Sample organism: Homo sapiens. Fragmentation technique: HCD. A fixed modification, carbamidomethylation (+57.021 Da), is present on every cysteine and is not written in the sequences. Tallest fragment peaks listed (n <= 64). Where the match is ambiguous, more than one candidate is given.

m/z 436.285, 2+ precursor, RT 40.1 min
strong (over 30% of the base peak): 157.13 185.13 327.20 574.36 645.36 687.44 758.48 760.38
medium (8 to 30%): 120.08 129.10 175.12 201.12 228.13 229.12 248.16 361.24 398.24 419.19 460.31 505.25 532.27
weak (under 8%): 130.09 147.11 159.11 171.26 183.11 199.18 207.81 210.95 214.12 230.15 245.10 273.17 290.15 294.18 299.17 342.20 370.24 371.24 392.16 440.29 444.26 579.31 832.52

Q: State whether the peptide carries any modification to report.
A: No, nothing to report.

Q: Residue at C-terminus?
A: Lysine (K).

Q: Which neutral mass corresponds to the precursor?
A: The expression (m/z − 1.00728) × 2 evaluates to 870.555 Da.

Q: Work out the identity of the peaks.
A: 129.10 is y1-H2O, 130.09 is y1-NH3, 147.11 is y1, 157.13 is a2, 185.13 is b2, 214.12 is int(NV), 228.13 is int(LN), 230.15 is y2-H2O, 248.16 is y2, 299.17 is int(ALN), 327.20 is int(LNV), 361.24 is y3, 398.24 is int(ALNV), 440.29 is int(LNVI), 460.31 is y4, 574.36 is y5, 687.44 is y6, 758.48 is y7

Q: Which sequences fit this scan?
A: LALNVITK
Estimated confidence: 0.99
Runners-up: n/a

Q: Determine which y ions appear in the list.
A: y1, y2, y3, y4, y5, y6 and y7.

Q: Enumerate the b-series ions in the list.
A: b2.

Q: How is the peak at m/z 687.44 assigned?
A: Ion y6 is the peak at m/z 687.44: the last 6 residues (LNVITK), charge 1+.